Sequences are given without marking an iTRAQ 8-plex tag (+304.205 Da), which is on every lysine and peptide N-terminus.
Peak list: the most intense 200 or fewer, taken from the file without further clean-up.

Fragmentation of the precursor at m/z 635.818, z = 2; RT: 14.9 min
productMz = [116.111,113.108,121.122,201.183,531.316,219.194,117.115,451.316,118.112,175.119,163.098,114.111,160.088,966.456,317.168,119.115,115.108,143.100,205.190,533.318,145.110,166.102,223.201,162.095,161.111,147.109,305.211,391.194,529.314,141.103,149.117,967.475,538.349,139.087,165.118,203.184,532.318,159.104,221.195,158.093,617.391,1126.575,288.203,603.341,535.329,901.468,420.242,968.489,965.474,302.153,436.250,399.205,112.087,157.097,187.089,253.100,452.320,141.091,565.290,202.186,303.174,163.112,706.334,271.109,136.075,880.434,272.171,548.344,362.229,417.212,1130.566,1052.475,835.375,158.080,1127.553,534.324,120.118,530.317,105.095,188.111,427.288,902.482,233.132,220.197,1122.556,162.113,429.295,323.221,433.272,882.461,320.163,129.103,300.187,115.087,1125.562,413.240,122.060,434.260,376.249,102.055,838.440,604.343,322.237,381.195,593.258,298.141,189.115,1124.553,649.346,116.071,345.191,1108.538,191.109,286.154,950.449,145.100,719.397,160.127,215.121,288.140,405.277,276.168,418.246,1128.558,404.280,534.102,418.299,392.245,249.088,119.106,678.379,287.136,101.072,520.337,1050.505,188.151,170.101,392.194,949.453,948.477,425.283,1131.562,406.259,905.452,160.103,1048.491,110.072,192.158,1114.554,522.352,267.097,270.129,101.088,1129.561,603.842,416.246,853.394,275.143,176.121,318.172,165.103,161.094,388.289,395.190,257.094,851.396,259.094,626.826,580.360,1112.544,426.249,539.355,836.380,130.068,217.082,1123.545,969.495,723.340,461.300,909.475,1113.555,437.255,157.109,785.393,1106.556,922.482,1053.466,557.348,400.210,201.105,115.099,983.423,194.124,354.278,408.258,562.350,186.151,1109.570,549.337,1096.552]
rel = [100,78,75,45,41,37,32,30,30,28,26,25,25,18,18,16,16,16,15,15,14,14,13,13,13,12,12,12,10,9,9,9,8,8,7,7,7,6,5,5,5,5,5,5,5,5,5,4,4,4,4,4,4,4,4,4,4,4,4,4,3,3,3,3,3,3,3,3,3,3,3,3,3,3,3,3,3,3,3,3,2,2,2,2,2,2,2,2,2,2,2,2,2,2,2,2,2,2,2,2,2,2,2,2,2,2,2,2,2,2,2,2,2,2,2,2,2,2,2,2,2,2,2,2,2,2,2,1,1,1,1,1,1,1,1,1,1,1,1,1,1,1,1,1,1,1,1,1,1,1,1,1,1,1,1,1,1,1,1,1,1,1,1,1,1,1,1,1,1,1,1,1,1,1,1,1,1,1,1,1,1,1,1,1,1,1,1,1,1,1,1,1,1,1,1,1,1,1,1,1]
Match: MELSDSER
Conf.: fairly confident
Elemental formula: C44[13C]7H87N14[15N]O20S; Matched intensity: 41%; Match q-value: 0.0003; Source protein: Protein piccolo (A0A3Q1FX10); Location: 959-966; Measured neutral mass: 1269.621 Da
Explained peaks: 175.119 [y1]; 391.194 [y3]; 593.258 [y5]; 706.334 [y6]; 835.375 [y7]; 436.250 [b1]; 565.290 [b2]; 678.379 [b3]; 880.434 [b5]; 967.475 [b6]; 157.109 [y1-H2O]; 158.093 [y1-NH3]; 286.154 [y2-H2O]; 287.136 [y2-NH3]; 949.453 [b6-H2O]; 408.258 [a1]; 102.055 [imm. E]; 112.087 [imm. R-NH3]; 305.211 [tag ion]; 113.108 [reporter]; 114.111 [reporter]; 115.108 [reporter]; 116.111 [reporter]; 117.115 [reporter]; 118.112 [reporter]; 119.106 [reporter]; 119.115 [reporter]; 120.118 [reporter]; 121.122 [reporter]; 176.121 [y1 13C]; 392.194 [y3 13C]; 437.255 [b1 13C]; 836.380 [y7 13C]

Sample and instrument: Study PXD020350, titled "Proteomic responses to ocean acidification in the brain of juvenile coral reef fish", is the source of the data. The sample under study is from Acanthochromis polyacanthus. Sample details: material: whole brain; time: juvenile, 5 weeks old; extract: protein, tryptic peptides, SCX fractionated; mixed channels: control and elevated CO2 (short-term, long-term, inter-generational) for sensitive and tolerant parental phenotypes. The enzyme used for digestion was trypsin. Data were collected on Q Exactive HF.